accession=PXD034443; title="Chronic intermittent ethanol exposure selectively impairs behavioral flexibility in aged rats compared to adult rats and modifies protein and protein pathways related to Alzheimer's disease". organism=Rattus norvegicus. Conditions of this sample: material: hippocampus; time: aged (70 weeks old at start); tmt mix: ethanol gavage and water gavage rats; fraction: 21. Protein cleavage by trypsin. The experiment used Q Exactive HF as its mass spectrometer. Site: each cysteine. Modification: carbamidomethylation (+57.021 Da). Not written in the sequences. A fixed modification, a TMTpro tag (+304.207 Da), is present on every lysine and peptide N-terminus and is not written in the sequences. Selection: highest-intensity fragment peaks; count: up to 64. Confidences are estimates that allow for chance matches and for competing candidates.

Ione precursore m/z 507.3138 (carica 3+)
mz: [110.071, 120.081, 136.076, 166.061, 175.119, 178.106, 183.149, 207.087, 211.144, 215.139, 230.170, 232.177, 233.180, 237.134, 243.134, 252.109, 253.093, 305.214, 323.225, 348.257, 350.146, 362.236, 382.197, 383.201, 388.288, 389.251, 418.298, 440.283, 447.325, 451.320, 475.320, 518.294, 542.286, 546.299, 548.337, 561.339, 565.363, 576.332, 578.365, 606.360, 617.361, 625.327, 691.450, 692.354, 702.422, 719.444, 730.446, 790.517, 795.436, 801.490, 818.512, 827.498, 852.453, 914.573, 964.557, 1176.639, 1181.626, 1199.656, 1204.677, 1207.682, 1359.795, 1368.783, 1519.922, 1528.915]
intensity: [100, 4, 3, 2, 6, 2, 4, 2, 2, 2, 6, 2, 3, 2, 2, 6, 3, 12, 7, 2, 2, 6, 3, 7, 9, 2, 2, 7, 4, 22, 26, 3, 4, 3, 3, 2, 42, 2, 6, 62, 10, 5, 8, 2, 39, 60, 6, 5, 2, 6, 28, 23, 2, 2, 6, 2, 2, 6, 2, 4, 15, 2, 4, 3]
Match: GLMLVHNK [99%]
Modified residues: only the fixed ones | Precursor mass error: -0.4 ppm | Matched intensity: 70% | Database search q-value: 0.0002 | Protein: Glucosamine-6-phosphate isomerase (Gnpda1, A0A8I6AB87) | Protein's organism: Rattus norvegicus
Labelled peaks:
451.320,y1
565.363,y2
702.422,y3
801.490,y4
914.573,y5
362.236,b1
475.320,b2
606.360,b3
719.444,b4
818.512,b5
548.337,y2-NH3
447.325,a2
578.365,a3
691.450,a4
790.517,a5
1519.922,p
237.134,internal VH
252.109,internal HN
110.071,imm. H
305.214,intact tag